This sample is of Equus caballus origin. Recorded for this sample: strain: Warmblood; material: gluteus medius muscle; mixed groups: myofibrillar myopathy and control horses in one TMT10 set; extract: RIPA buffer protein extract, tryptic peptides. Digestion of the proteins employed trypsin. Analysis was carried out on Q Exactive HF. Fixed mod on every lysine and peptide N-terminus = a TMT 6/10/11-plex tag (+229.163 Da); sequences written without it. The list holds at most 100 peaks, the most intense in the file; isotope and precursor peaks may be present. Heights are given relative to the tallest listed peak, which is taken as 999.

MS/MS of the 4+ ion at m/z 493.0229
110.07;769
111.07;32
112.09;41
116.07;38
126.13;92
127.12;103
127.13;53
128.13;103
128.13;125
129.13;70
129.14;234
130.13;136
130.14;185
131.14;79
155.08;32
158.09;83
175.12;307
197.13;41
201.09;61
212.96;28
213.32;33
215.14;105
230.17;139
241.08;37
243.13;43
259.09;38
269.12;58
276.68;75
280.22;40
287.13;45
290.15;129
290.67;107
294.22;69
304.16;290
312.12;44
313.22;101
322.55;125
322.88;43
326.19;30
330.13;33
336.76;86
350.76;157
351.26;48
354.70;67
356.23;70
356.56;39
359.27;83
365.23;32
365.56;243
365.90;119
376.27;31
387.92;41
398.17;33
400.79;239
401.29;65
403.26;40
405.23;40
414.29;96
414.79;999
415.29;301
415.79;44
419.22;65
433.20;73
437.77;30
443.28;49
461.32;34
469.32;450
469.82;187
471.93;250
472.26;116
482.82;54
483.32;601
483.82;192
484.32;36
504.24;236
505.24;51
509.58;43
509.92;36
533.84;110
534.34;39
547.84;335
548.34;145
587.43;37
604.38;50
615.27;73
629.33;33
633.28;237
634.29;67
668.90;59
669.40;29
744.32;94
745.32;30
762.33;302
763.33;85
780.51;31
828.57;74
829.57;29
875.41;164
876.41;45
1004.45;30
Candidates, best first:
* KLQHELEEAEER, 0.50
* KIQHELEEAEER, 0.50
Fragment matches, taking the likeliest candidate:
m/z 110.07: imm(H)
m/z 111.07: imm(H) iso1
m/z 112.09: imm(R-NH3)
m/z 126.13: reporter
m/z 127.12: reporter
m/z 127.13: reporter
m/z 128.13: reporter
m/z 128.13: reporter
m/z 129.13: reporter
m/z 129.14: reporter
m/z 130.13: reporter
m/z 130.14: reporter
m/z 131.14: reporter
m/z 158.09: y1-NH3
m/z 175.12: y1
m/z 201.09: EA internal
m/z 215.14: EL-CO internal
m/z 230.17: intact tag
m/z 241.08: EE-H2O internal
m/z 243.13: EL internal
m/z 259.09: EE internal
m/z 287.13: y2-NH3
m/z 294.22: b1²⁺
m/z 304.16: y2
m/z 312.12: EEA-H2O internal
m/z 322.55: b4³⁺
m/z 322.88: b4³⁺ iso1
m/z 330.13: EEA internal
m/z 350.76: b2²⁺
m/z 351.26: b2²⁺ iso1
m/z 365.56: b5³⁺
m/z 365.90: b5³⁺ iso1
m/z 403.26: b6³⁺
m/z 414.79: b3²⁺
m/z 415.29: b3²⁺ iso1
m/z 415.79: b3²⁺ iso2
m/z 433.20: y3
m/z 483.32: b4²⁺
m/z 483.82: b4²⁺ iso1
m/z 484.32: b4²⁺ iso2
m/z 504.24: y4
m/z 505.24: y4 iso1
m/z 547.84: b5²⁺
m/z 548.34: b5²⁺ iso1
m/z 587.43: b1
m/z 604.38: b6²⁺
m/z 615.27: y5-H2O
m/z 633.28: y5
m/z 634.29: y5 iso1
m/z 668.90: b7²⁺
m/z 669.40: b7²⁺ iso1
m/z 744.32: y6-H2O
m/z 745.32: y6-H2O iso1
m/z 762.33: y6
m/z 763.33: y6 iso1
m/z 828.57: b3
m/z 829.57: b3 iso1
m/z 875.41: y7
m/z 876.41: y7 iso1
m/z 1004.45: y8